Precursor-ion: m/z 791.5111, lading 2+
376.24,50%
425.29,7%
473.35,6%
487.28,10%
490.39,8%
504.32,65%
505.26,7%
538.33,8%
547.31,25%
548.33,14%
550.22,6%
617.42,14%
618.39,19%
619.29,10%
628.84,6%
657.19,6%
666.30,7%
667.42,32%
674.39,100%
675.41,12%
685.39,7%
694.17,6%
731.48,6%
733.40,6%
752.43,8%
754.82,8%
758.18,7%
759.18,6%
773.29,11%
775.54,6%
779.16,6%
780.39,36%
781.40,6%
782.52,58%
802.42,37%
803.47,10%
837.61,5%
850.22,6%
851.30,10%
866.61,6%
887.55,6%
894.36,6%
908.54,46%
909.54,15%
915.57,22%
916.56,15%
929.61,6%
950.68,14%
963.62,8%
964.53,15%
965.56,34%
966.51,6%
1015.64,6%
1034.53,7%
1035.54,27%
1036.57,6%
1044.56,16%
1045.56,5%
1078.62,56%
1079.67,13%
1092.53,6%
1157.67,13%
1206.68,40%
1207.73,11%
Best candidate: VLLVLELQGLQK(tmt)
Certainty: 0.99
Competing matches: n/a
Molecular formula: C71[13C]4H133N16[15N]O19
Calculated mass: 1581.0068 Da
Error: +0.5 ppm
Cleavages seen: 10 of 11
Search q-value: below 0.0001
From protein: Neutral alpha-glucosidase AB (GANAB, Q14697)
Position in protein: 85-96
Protein's organism: Homo sapiens
Measured neutral mass: 1581.008 Da
Stretches of unproven order: V1-L2
Explained peaks:
ion	m/z
y4	674.39
y2	504.32
p-H2O(2+)	782.52
b10	1078.62
y1	376.24
b8	908.54
b11	1206.68
y5	802.42
b7	780.39
b9	965.56
b6	667.42
y6	915.57
y7	1044.56
b8 13C	909.54
y6 13C	916.56
y3	617.42
b10 13C	1079.67
y8	1157.67
y4 13C	675.41
b11 13C	1207.73
y5 13C	803.47
y2-NH3	487.28
b5	538.33
y10(2+)	685.39
y2 13C	505.26
b4	425.29
b7 13C	781.40
b9 13C	966.51
y9(2+)	628.84
y7 13C	1045.56

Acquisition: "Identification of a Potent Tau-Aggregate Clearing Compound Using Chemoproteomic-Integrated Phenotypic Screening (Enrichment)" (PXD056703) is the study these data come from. Sampled organism(s): Homo sapiens. Recorded for this sample: strain: SH-SY5Y; material: cell lysate; extract: streptavidin enrichment of probe-labelled proteins. The proteins underwent trypsin digestion. Instrument used: Orbitrap Fusion Lumos. Fragmentation used: CID. The fragment scans are low resolution (about ±0.5 m/z).